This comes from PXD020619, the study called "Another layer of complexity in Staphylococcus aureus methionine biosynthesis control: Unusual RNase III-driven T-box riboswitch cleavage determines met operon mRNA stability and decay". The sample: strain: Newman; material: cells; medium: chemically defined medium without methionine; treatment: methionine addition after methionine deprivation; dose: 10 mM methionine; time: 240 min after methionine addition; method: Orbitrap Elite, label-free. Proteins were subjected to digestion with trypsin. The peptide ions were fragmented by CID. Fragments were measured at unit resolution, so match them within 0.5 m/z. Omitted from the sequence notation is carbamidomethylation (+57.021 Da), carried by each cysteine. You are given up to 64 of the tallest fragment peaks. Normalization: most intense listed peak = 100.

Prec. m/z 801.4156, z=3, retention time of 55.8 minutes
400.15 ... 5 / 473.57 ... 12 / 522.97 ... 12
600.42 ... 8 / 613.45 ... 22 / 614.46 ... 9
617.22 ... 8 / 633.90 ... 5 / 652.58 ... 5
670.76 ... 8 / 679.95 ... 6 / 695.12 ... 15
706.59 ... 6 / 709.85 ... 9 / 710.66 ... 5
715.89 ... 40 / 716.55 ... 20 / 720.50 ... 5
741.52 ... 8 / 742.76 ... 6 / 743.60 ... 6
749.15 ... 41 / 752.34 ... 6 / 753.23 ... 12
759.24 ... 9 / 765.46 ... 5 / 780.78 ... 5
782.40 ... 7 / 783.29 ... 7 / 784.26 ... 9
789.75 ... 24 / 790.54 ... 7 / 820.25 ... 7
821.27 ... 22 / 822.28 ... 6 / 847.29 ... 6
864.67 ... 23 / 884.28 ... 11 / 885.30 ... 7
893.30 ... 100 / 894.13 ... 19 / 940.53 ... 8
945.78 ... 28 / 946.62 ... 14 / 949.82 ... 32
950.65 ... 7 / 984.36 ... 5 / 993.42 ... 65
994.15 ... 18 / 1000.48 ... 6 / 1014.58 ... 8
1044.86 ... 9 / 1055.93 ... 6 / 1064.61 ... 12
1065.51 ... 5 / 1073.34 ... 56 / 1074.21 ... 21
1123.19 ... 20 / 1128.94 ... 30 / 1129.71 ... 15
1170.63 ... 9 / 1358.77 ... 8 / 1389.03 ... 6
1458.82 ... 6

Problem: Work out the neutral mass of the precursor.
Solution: The m/z less the proton mass (1.00728), all multiplied by 3, is 2401.225 Da.

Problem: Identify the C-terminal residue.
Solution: Lysine [K].

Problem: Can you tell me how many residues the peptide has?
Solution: Peptide length = 24 residues.

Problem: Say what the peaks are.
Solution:
- y6, 613.45
- y7 +K, 741.52
- y9 +FG, 945.78
- y9(2+), 473.57
- y10 +V, 1044.86
- y10(2+), 522.97
- y14(2+), 695.12
- y15(2+) +D, 752.34
- y16(2+) +H, 821.27
- y17(2+) +S, 864.67
- y18(2+) +G, 893.30
- y19(2+) +L, 949.82
- y20(2+) +S, 993.42
- y21(2+) +C, 1073.34
- y21(3+), 715.89
- y22(3+) +V, 749.15
- b10, 1014.58
- b12 +GV, 1170.63
- b14 +GM, 1358.77
- b14(2+), 679.95
- b20(2+), 1000.48
- b23(2+) +AGK, 1128.94
- y19-18(2+), 940.53
- b6-18, 600.42
- b14-18(2+), 670.76
- b15-18(2+), 720.50
- y9 isotope, 946.62

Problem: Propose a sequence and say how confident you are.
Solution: GTVCSLGSHDGVGMVFGKPIAGKK - confident